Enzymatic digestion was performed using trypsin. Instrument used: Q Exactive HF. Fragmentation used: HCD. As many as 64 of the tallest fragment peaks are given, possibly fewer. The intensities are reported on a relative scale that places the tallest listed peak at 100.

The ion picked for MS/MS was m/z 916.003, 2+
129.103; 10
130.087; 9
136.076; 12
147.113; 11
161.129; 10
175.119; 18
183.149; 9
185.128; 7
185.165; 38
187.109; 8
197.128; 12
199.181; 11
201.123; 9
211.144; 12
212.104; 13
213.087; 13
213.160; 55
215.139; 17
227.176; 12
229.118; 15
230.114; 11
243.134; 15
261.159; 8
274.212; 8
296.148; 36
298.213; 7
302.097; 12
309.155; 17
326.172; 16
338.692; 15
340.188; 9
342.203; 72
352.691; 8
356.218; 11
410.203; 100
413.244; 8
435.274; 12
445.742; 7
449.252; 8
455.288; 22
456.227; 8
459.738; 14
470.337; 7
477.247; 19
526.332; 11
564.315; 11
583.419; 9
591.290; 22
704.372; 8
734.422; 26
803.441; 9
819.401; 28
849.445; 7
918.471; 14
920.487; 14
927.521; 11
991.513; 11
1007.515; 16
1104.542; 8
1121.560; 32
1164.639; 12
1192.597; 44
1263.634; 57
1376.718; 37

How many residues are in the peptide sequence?
17 residues.

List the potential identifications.
LVEILAANSADAVEFLR
Certainty: secure
Alternatives: none found

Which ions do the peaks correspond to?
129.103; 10 [?]
130.087; 9 [?]
136.076; 12 [?]
147.113; 11 [?]
161.129; 10 [?]
175.119; 18 [y1]
183.149; 9 [?]
185.128; 7 [internal LA]
185.165; 38 [a2]
187.109; 8 [?]
197.128; 12 [?]
199.181; 11 [internal IL-CO]
201.123; 9 [internal VE-CO]
211.144; 12 [?]
212.104; 13 [?]
213.087; 13 [?]
213.160; 55 [b2]
215.139; 17 [internal EI-CO]
227.176; 12 [internal IL]
229.118; 15 [internal VE]
230.114; 11 [?]
243.134; 15 [internal EI]
261.159; 8 [internal FL]
274.212; 8 [?]
296.148; 36 [?]
298.213; 7 [internal ILA]
302.097; 12 [?]
309.155; 17 [?]
326.172; 16 [?]
338.692; 15 [?]
340.188; 9 [?]
342.203; 72 [b3]
352.691; 8 [?]
356.218; 11 [internal EIL]
410.203; 100 [?]
413.244; 8 [?]
435.274; 12 [y3]
445.742; 7 [?]
449.252; 8 [?]
455.288; 22 [b4]
456.227; 8 [?]
459.738; 14 [?]
470.337; 7 [?]
477.247; 19 [?]
526.332; 11 [?]
564.315; 11 [y4]
583.419; 9 [?]
591.290; 22 [?]
704.372; 8 [?]
734.422; 26 [y6]
803.441; 9 [?]
819.401; 28 [?]
849.445; 7 [y7]
918.471; 14 [?]
920.487; 14 [y8]
927.521; 11 [?]
991.513; 11 [?]
1007.515; 16 [y9]
1104.542; 8 [y10-NH3]
1121.560; 32 [y10]
1164.639; 12 [?]
1192.597; 44 [y11]
1263.634; 57 [y12]
1376.718; 37 [y13]

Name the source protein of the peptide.
fumarate reductase (NADH) (CELE_F48E8.3, Q09567, Caenorhabditis elegans), residues 90 to 106.

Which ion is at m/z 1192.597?
You are looking at y11 at m/z 1192.597, which corresponds to the last 11 residues (ANSADAVEFLR), charge 1+.